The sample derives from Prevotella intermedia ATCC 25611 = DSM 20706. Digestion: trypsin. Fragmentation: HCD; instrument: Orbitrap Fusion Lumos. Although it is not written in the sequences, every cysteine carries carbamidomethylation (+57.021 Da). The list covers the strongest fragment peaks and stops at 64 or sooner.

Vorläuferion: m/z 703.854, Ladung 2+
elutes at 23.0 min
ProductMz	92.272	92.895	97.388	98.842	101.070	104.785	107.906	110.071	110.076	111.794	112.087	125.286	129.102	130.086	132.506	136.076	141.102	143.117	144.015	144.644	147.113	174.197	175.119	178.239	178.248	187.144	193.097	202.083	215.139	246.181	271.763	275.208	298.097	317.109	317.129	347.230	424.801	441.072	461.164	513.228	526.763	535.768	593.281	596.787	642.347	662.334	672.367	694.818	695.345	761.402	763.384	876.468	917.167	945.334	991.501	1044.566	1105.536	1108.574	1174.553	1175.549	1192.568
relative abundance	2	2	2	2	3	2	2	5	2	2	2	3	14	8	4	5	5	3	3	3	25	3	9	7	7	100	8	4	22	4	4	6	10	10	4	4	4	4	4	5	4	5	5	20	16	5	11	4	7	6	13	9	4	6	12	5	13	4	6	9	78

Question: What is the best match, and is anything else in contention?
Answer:
* TISNDLTEEEKK 0.99

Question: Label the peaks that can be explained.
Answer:
147.113,y1
275.208,y2
662.334,y5
763.384,y6
876.468,y7
991.501,y8
1105.536,y9
1192.568,y10
596.787,y10 2+
215.139,b2
129.102,y1-H2O
130.086,y1-NH3
1174.553,y10-H2O
1175.549,y10-NH3
513.228,b5-H2O
187.144,a2
695.345,precursor-NH3 2+
202.083,int SN
317.109,int SND

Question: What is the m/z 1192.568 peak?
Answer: The ion y10 accounts for m/z 1192.568: the last 10 residues (SNDLTEEEKK), charge 1+.

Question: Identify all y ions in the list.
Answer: y1, y2, y5, y6, y7, y8, y9 and y10.

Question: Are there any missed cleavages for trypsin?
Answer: Missed sites: 1, after K11.

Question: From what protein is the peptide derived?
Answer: Uroporphyrinogen-III synthase (CTI18_02465, A0A2G8IA17), residues 163 to 174 (shared; other genes: 6).